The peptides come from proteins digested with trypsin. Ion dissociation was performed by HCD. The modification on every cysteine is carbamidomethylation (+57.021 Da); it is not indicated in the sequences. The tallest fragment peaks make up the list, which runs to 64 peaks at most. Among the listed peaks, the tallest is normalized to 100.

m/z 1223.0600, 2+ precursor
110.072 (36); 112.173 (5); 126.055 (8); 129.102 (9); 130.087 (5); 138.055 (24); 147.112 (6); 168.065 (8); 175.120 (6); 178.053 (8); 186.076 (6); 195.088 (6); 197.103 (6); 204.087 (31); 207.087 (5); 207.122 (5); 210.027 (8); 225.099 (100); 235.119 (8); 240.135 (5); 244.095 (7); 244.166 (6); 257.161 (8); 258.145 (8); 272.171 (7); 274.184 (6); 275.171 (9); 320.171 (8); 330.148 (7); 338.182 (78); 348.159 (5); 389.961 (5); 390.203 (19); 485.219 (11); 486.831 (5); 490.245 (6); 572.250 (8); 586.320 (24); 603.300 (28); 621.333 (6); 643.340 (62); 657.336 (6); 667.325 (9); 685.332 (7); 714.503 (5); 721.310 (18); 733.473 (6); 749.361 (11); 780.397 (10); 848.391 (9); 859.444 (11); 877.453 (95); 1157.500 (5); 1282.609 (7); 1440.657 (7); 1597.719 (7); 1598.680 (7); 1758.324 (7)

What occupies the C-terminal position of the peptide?
Lysine, written K.

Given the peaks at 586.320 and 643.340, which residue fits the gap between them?
The spacing comes out at 57.020. That corresponds to glycine (G), residue mass 57.021.

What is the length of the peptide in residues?
22 residues in total.

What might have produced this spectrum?
SHLM[Oxidation]SLYSACSSEVPHGPVDQK [0.99]

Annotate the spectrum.
b(2) 225.10; y(8) 877.45; b(3) 338.18; y(6) 643.34; immonium H 110.07; y(5) 586.32; y(3) 390.20; y(8)-H2O 859.44; b(4) 485.22; y(7) 780.40; b(7) 848.39; b(6)-H2O 667.33; y(1)-H2O 129.10; y(2) 275.17; PH internal 235.12; b(5) 572.25; y(2)-NH3 258.15; b(3)-H2O 320.17; y(2)-H2O 257.16; y(15) 1597.72; b(6) 685.33; LM[Oxidation]S-H2O internal 330.15; y(1) 147.11; b(6)-CH4SO 621.33; HG internal 195.09; a(6) 657.34; a(2) 197.10; LM[Oxidation]S internal 348.16; PH-CO internal 207.12; b(2)-H2O 207.09; y(1)-NH3 130.09

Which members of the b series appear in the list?
b2, b3, b4, b5, b6 and b7.

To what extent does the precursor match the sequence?
Theoretical m/z = 1223.0623, thus error = -1.9 ppm.